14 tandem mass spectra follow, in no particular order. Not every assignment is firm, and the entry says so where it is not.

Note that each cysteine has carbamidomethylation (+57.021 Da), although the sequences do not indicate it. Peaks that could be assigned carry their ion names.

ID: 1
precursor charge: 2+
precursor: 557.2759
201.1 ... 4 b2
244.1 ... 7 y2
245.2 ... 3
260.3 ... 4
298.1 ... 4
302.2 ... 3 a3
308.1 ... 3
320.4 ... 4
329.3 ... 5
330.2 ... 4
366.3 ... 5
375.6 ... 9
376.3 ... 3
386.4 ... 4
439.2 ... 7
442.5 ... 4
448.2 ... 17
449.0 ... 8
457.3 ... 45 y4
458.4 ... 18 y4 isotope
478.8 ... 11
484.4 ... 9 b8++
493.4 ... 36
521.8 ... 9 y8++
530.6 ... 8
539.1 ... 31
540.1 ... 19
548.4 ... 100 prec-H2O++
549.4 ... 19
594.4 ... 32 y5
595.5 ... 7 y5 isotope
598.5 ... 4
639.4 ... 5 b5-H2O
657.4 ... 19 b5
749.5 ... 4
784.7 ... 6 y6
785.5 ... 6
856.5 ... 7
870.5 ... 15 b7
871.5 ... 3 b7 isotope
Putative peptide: AEEW[Trp->Kynurenin]HGRPK [fairly high, 90%]
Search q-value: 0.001

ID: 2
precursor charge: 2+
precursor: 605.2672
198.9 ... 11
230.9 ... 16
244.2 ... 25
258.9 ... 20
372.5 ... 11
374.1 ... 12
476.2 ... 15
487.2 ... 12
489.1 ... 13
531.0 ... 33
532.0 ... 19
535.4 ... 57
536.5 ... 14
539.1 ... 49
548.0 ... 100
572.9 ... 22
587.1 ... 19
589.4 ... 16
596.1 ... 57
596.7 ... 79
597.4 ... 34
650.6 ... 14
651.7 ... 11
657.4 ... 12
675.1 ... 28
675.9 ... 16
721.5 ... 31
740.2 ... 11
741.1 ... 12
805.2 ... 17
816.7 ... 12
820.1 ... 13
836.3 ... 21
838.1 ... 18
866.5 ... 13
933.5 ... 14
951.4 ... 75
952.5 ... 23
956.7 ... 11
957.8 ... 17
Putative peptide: unassigned

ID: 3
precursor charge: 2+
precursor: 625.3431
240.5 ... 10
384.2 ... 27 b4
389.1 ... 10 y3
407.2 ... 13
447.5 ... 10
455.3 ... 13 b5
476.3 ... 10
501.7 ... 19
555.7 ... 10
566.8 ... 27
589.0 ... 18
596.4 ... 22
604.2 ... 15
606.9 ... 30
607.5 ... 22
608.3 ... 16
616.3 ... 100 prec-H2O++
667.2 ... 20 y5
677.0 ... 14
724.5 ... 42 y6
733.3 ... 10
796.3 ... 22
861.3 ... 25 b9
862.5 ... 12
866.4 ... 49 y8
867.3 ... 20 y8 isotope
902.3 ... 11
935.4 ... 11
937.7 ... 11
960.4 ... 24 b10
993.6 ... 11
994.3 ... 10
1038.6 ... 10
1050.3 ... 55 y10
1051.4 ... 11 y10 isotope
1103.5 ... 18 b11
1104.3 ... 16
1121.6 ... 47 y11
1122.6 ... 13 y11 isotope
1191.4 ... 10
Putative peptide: KALAAAGYDVE[Methyl]K [fairly high, 90%]
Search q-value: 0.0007

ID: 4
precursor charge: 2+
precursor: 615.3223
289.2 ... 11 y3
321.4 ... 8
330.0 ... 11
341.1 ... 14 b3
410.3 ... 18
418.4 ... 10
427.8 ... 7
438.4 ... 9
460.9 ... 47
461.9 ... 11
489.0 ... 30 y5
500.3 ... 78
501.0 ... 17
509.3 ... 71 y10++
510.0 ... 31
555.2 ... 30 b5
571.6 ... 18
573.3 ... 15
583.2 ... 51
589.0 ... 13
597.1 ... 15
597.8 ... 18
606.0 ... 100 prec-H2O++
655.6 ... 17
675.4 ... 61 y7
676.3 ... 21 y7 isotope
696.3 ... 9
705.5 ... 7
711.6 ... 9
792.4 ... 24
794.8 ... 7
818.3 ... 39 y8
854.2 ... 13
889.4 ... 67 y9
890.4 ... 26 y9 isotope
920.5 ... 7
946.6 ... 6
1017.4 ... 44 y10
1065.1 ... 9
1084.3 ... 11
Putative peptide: IVQAE[Methyl]GEAEAAK [fairly high, 90%]
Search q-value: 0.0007

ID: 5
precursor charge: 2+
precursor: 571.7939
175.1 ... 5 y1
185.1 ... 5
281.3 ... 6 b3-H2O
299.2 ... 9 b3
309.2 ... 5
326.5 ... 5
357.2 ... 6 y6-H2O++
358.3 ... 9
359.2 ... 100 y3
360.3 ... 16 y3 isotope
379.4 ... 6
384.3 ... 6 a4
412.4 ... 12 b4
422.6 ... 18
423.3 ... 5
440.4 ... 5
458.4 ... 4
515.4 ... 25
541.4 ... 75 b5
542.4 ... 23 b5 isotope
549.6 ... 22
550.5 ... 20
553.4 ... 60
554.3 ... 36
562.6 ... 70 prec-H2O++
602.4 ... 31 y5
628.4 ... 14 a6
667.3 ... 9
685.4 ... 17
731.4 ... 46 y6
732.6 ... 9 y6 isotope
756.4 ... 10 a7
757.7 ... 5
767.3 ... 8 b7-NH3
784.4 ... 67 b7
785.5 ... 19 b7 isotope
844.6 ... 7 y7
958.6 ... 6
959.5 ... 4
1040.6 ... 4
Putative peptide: [Delta:H(2)C(2)]-GSQLEDQALR [fairly high, 85%]
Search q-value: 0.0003

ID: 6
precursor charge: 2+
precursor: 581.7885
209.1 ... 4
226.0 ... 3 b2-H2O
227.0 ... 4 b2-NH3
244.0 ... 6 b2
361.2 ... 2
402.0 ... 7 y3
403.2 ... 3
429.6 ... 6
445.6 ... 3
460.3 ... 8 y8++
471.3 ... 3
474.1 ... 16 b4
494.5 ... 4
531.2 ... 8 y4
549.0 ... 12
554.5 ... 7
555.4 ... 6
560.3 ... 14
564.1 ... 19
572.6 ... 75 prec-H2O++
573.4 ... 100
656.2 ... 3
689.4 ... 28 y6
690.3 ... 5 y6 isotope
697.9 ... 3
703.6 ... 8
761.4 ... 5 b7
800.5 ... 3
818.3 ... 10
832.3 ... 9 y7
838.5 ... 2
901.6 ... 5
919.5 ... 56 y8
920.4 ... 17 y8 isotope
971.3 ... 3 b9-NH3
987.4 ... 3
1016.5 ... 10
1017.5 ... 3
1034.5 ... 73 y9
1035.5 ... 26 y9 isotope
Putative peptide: KDSE[Methyl]TGENIR [fairly high, 85%]
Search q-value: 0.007

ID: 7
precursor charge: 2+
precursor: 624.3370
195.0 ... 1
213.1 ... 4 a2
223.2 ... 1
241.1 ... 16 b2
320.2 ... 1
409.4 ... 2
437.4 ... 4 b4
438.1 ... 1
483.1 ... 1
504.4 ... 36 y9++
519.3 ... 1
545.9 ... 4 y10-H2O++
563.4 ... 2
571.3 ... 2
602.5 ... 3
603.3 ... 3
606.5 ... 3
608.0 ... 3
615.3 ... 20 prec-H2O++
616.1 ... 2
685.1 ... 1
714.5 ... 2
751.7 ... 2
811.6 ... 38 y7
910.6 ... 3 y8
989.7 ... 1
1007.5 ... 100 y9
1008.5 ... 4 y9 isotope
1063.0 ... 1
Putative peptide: [Delta:H(2)C(2)]-LTPVPDSFFAK [very low, 35%]

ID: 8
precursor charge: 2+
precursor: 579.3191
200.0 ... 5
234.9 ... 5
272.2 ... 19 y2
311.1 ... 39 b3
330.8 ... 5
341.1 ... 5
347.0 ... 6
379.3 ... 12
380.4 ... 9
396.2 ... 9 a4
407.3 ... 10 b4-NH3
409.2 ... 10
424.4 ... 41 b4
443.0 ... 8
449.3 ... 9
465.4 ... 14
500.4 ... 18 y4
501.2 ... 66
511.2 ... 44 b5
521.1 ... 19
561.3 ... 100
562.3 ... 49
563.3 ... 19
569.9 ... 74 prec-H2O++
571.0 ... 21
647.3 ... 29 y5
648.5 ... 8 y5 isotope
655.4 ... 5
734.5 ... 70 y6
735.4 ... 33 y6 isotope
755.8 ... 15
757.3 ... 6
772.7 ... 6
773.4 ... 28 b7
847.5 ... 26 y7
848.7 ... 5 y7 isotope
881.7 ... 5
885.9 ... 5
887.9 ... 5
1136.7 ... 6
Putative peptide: [Delta:H(2)C(2)]-VGQISFDLPR [medium, 80%]

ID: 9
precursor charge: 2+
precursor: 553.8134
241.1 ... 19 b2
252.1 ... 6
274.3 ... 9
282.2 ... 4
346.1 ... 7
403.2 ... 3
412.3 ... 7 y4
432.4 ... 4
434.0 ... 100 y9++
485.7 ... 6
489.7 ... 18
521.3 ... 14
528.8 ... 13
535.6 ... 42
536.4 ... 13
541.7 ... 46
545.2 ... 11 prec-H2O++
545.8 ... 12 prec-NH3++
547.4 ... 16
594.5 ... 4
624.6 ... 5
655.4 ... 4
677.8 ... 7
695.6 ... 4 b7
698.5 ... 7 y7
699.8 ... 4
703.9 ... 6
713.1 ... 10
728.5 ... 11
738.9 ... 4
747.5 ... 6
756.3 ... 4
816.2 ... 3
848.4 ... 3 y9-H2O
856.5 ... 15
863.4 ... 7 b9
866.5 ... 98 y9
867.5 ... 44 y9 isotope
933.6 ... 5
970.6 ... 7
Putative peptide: PE[Methyl]PAKSAPAPK [fairly high, 90%]
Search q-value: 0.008

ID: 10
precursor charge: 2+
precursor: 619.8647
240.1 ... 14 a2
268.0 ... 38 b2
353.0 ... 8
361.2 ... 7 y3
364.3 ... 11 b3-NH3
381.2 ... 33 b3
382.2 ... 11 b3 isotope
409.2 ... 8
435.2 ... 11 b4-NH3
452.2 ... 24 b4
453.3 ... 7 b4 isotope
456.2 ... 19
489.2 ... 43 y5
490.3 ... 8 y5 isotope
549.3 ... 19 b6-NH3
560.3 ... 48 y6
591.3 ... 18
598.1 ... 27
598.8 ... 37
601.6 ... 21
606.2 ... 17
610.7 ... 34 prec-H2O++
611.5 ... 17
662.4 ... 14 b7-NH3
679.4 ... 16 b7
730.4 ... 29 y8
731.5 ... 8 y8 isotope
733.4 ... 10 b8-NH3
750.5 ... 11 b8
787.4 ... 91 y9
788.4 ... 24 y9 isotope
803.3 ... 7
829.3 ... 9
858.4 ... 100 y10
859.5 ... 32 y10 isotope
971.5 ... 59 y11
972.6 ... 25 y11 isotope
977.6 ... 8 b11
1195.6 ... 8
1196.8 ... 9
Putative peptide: [Delta:H(2)C(2)]-QLLAGGIAGAVSR [medium, 70%]

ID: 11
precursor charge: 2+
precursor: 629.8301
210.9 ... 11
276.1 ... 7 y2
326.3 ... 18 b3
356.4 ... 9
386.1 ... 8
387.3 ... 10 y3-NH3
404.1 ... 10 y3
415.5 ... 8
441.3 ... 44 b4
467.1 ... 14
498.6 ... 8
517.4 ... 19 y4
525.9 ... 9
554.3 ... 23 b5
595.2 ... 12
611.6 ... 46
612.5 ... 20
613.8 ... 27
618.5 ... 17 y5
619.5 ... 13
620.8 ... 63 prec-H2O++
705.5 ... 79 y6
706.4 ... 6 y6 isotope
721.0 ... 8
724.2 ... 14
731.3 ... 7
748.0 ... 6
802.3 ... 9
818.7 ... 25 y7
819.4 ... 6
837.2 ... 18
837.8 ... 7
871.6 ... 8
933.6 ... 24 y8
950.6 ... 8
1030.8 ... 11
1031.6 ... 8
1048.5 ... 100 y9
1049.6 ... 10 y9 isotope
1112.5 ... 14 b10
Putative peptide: [Delta:H(2)C(2)]-LADDLSTLQEK [fairly high, 85%]
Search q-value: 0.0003

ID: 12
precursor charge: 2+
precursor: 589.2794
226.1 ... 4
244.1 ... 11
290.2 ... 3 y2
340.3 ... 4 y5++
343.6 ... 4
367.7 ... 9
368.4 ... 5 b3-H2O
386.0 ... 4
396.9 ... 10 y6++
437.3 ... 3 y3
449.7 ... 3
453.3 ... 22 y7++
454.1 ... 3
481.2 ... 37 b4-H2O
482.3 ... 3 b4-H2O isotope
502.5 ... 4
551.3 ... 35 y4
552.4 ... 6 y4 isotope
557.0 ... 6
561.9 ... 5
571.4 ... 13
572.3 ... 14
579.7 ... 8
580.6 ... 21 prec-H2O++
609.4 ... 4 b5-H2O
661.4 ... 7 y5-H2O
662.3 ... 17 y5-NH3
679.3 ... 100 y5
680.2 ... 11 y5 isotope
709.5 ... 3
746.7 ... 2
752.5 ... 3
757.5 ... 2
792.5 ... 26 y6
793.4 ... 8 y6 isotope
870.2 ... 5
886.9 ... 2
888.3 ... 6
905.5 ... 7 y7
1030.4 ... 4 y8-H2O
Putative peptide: EE[Methyl]LIQNM[Oxidation]DR [low, 50%]; or E[Methyl]ELIQNM[Oxidation]DR [low, 40%]
Same sequence; the site is what is uncertain.

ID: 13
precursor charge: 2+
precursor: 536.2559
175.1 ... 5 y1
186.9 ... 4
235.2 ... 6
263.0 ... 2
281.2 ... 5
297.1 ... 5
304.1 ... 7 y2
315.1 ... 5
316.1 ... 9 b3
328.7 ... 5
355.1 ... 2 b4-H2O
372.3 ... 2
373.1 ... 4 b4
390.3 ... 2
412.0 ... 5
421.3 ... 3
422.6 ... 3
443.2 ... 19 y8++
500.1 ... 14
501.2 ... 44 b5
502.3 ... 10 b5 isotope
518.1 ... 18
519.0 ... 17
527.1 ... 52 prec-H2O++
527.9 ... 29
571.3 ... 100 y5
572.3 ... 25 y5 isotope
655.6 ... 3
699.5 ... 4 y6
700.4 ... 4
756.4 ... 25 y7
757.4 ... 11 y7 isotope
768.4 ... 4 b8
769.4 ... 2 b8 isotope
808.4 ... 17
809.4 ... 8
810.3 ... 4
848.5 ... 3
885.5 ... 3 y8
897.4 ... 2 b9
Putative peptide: DAQ[Deamidated]GQPGLER [low, 50%]; or DAQGQ[Deamidated]PGLER [low, 45%]
Same sequence; the site is what is uncertain.

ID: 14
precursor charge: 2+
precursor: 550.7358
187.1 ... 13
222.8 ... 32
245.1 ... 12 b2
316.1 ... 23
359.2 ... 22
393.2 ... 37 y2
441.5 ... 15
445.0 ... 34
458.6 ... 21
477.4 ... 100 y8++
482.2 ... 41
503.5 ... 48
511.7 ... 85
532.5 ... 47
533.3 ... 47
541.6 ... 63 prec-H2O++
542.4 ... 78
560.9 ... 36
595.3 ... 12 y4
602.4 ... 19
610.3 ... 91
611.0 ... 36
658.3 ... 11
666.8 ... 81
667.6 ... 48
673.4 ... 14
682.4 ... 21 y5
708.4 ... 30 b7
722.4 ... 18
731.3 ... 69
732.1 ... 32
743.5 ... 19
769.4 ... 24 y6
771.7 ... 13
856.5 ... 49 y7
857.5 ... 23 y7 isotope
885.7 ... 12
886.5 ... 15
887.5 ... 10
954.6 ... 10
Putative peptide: FPSSSSDW[Dioxidation]R [fairly high, 90%]
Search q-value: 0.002

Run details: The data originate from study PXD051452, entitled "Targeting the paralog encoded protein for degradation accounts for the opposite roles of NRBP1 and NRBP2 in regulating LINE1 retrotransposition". Organism(s): Homo sapiens. The study asks how the paralogous pseudokinases NRBP1 and NRBP2 regulate LINE1 retrotransposition. Endogenous NRBP1/2 was immunoprecipitated from MCF-7 cells with an antibody recognising both proteins and compared with a normal rabbit IgG control, in three replicates, to define the interactome. The proteins had been digested by trypsin. MS2 resolution: low (0.5 m/z tolerance).